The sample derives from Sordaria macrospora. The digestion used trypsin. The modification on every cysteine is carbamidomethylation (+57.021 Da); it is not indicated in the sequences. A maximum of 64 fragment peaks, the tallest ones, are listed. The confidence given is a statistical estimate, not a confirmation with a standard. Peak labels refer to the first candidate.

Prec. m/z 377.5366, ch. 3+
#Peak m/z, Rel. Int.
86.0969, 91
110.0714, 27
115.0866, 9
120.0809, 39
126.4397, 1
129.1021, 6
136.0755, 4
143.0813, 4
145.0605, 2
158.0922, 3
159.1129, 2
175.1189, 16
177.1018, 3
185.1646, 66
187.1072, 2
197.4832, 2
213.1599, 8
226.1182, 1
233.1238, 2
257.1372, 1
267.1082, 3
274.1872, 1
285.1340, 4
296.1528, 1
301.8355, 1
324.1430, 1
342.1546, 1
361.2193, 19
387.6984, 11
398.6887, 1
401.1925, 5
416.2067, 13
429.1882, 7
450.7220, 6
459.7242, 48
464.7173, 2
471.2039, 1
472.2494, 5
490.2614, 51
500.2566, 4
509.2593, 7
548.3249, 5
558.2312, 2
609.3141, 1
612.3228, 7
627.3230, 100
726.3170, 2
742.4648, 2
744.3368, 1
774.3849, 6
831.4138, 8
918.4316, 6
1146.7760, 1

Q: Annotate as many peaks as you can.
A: 175.1189 (y1), 274.1872 (y2), 361.2193 (y3), 490.2614 (y4), 627.3230 (y5), 774.3849 (y6), 387.6984 (y6(2+)), 831.4138 (y7), 416.2067 (y7(2+)), 459.7242 (y8(2+)), 509.2593 (y9(2+)), 213.1599 (b2), 158.0922 (y1-NH3), 472.2494 (y4-H2O), 609.3141 (y5-H2O), 450.7220 (y8-H2O(2+)), 500.2566 (y9-H2O(2+)), 185.1646 (a2), 145.0605 (int(SG)), 159.1129 (int(VS-CO)), 187.1072 (int(VS)), 257.1372 (int(FH-CO)), 267.1082 (int(HE)), 285.1340 (int(FH)), 342.1546 (int(GFH)), 429.1882 (int(SGFH)), 86.0969 (imm L/I), 110.0714 (imm H), 120.0809 (imm F)

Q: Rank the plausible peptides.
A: LVSGFHESVR - 99%

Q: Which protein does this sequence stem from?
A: FAD/NAD(P)-binding domain-containing protein (SMACR_08516, A0A8S8ZU78), residues 428 to 437.

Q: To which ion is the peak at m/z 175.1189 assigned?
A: The peak at m/z 175.1189 is assigned to y1, which represents the last residue (R), charge 1+.